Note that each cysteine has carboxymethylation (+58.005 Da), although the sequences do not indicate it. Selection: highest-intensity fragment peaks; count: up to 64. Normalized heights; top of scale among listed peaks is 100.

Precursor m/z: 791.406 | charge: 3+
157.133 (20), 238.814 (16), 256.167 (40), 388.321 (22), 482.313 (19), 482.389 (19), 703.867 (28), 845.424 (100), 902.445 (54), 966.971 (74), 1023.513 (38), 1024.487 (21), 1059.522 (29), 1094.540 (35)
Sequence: AIAAIENPADVCVISARPYGQR
Confidence in the match: 0.90
Alternatives: none close
Calculated mass: 2371.1954 Da | Matched intensity: 75% | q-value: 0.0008 | Observed mass: 2371.196 Da
Assignments: 157.133 -> a2 | 256.167 -> b3 | 703.867 -> y12 2+ | 845.424 -> y15 2+ | 902.445 -> y16 2+ | 966.971 -> y17 2+ | 1023.513 -> y18 2+ | 1094.540 -> y20 2+

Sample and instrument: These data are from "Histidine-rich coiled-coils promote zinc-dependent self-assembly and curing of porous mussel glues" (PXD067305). In terms of species, the sample is from Mytilus edulis. The protease here was trypsin. The spectra were recorded on Orbitrap Fusion.